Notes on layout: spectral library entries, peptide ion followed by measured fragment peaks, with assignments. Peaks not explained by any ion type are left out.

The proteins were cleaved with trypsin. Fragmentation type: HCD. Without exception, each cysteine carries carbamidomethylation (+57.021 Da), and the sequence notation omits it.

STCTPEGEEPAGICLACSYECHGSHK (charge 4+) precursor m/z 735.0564
- [161.093, 91] a2
- [169.098, 113] internal-PA
- [171.077, 87] b2-H2O
- [187.072, 103] internal-EG
- [189.088, 144] b2
- [199.109, 96] internal-TP
- [226.120, 287] internal-PAG
- [227.103, 150] internal-PE
- [246.128, 196] internal-IC-CO
- [274.125, 95] internal-IC
- [284.126, 102] internal-PEG
- [345.161, 83] internal-CLA
- [413.169, 169] internal-PEGE
- [428.227, 192] y4
- [450.167, 227] b4
- [542.210, 224] internal-PEGEE
- [565.285, 102] y5
- [632.752, 78] y10++
- [649.617, 1000] y17+++
- [668.269, 121] y11++
- [676.265, 85] b6
- [692.632, 156] y18+++
- [724.808, 96] y12++
- [725.315, 188] y6
- [804.826, 338] y13++
- [830.021, 146] y22+++
- [862.335, 130] b8
- [889.878, 336] y15++
- [925.399, 132] y16++
- [973.924, 750] y17++
- [991.371, 309] b9
- [1104.459, 97] y9
- [1216.497, 88] b12
- [1264.488, 141] y10
- [1335.529, 147] y11
Reliability: confident